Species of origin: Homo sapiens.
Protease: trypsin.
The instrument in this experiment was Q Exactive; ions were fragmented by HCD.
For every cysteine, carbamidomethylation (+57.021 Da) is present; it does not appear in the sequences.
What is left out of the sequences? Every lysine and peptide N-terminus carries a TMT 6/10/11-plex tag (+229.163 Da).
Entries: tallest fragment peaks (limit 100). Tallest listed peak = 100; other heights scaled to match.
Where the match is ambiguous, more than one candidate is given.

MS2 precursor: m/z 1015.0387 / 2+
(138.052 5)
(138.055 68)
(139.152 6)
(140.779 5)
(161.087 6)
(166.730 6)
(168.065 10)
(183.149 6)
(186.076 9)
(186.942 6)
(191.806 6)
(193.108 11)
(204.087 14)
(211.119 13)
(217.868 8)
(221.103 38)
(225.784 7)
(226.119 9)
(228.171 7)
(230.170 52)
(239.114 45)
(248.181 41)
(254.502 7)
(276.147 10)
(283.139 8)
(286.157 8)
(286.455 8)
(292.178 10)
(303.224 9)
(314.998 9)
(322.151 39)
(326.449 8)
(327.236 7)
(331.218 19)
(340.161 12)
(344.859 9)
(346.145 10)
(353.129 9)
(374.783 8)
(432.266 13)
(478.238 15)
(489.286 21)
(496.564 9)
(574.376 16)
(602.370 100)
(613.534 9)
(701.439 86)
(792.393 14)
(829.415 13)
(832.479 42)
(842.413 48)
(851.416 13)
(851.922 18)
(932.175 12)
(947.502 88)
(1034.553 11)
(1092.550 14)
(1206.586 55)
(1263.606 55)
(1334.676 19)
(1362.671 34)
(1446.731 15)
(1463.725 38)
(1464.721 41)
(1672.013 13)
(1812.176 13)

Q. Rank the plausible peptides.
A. TTGIVMDSGDGVTHTVPI
Confidence: very likely
Could also be: none close

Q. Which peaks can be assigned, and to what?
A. 331.218 -> b1, 432.266 -> b2, 489.286 -> b3, 602.370 -> b4, 701.439 -> b5, 832.479 -> b6, 947.502 -> b7, 1206.586 -> b10, 1263.606 -> b11, 1362.671 -> b12, 1463.725 -> b13, 851.416 -> b15++, 842.413 -> b15-H2O++, 303.224 -> a1, 574.376 -> a4, 1334.676 -> a12, 211.119 -> internal-TH-CO, 221.103 -> internal-TH-H2O, 239.114 -> internal-TH, 322.151 -> internal-THT-H2O, 340.161 -> internal-THT, 346.145 -> internal-VMD, 230.170 -> cleaved tag, 851.922 -> b15++ isotope, 1464.721 -> b13 isotope

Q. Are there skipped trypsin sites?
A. No missed sites.

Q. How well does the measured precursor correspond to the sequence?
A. +11.2 ppm, based on a calculated m/z of 1015.0273.

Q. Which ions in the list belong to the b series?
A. b1, b2, b3, b4, b5, b6, b7, b10, b11, b12, b13 and b15.